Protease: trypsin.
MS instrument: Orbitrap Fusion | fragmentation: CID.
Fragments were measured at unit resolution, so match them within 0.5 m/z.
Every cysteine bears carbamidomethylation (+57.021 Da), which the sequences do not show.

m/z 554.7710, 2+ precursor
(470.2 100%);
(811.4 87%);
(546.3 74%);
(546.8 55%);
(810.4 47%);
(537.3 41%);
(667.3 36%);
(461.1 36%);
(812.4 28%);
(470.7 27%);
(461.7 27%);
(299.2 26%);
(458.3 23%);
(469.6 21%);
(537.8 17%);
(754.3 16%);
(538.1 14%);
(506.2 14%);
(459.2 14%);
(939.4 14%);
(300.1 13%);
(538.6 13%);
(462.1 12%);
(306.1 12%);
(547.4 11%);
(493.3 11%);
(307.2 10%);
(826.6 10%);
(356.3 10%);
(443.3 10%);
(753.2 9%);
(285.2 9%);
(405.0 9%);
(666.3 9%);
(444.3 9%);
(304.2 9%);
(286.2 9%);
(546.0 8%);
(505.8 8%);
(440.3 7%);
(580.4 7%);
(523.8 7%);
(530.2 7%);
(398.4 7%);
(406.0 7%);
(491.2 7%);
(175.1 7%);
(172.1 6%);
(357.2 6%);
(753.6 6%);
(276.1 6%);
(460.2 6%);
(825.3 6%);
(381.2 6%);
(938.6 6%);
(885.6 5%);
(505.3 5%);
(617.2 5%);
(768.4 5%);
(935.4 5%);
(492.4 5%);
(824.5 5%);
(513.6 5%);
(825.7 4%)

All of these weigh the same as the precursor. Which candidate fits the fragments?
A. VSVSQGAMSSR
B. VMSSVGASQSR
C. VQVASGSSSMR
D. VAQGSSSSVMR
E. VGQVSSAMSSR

Choice D, VAQGSSSSVMR. Match counts for b and y ions: 6 for A, 3 for B, 5 for C, 16 for D and 5 for E.

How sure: 0.99
Fragment annotation: {"470.2": "y9++", "810.4": "y8+", "299.2": "b3+", "306.1": "y2+", "356.3": "b4+", "443.3": "b5+", "753.2": "y7+", "405.0": "y3+", "666.3": "y6+", "546.0": "prec-H2O++", "530.2": "b6+", "175.1": "y1+", "938.6": "y9+", "505.3": "y10++", "617.2": "b7+"}